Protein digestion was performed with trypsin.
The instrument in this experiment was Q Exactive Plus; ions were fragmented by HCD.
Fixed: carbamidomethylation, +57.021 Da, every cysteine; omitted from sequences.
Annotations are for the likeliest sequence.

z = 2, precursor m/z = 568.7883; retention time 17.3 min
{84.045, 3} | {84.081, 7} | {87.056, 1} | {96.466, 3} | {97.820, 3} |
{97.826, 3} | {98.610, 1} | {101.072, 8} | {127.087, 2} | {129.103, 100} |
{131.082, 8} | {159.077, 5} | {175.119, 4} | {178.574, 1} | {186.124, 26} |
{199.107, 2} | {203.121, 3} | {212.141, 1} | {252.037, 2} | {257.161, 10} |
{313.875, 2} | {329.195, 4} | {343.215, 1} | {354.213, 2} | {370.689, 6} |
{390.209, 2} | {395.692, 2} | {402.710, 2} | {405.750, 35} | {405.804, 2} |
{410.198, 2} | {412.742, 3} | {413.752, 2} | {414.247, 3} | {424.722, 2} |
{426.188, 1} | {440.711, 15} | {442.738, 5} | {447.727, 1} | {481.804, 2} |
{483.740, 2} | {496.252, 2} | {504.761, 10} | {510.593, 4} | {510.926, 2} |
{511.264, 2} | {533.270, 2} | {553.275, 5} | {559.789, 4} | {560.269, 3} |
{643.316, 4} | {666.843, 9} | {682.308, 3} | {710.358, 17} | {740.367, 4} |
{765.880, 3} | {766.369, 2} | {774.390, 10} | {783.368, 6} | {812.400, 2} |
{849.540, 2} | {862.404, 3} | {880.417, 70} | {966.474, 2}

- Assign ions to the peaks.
  175.119 y1 +R, 390.209 y4 +TGG, 553.275 y5 +Y, 783.368 y7 +TE, 880.417 y8 +P, 440.711 y8²⁺, 504.761 y9²⁺ +K, 533.270 y10²⁺ +G, 257.161 b3 +AGK, 354.213 b4 +P, 862.404 y8-H2O, 496.252 y9-NH3²⁺, 101.072 a2, 559.789 p-H2O²⁺, 84.045 immonium E-H2O, 84.081 immonium K-NH3

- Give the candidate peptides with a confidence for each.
  1. AGKPTEYTGGR (confidence 0.99)

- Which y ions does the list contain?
  y1, y4, y5, y7, y8, y9 and y10.